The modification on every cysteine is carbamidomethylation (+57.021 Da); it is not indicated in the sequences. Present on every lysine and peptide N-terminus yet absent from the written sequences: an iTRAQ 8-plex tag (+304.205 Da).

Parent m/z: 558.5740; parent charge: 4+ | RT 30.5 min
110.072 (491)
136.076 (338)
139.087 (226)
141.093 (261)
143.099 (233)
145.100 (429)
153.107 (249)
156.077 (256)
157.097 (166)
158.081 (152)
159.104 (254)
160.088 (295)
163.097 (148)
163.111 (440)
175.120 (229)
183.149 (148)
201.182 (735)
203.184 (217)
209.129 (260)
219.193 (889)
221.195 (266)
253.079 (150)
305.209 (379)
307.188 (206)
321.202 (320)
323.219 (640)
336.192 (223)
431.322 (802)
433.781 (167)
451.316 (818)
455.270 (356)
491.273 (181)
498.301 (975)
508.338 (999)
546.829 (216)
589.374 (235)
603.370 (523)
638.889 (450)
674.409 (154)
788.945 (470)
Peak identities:
  433.781 b2++
  451.316 y1
  498.301 b3++
  508.338 y2
  546.829 b4++
  603.370 b5++
  638.889 b6++
  674.409 b7++
  788.945 b10++
Likeliest peptide: EKEPIAAGGDFGK [confident, 99%]
Modified residues: only the fixed ones
Chemical formula: C79[13C]21H163N24[15N]3O29
Explained intensity: 32%
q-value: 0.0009
From protein: Spectrin alpha chain (C7M84_018870, A0A3R7LUE4)
Measured neutral mass: 2230.267 Da
Residues the ladder does not order: E1-K2, G8-D10

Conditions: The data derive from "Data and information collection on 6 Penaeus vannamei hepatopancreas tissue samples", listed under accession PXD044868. Sample: Penaeus vannamei. Conditions of this sample: material: hepatopancreas; treatment: white spot syndrome virus infection; time: 12 h post infection. The proteins underwent trypsin digestion. Data were collected on Q Exactive HF.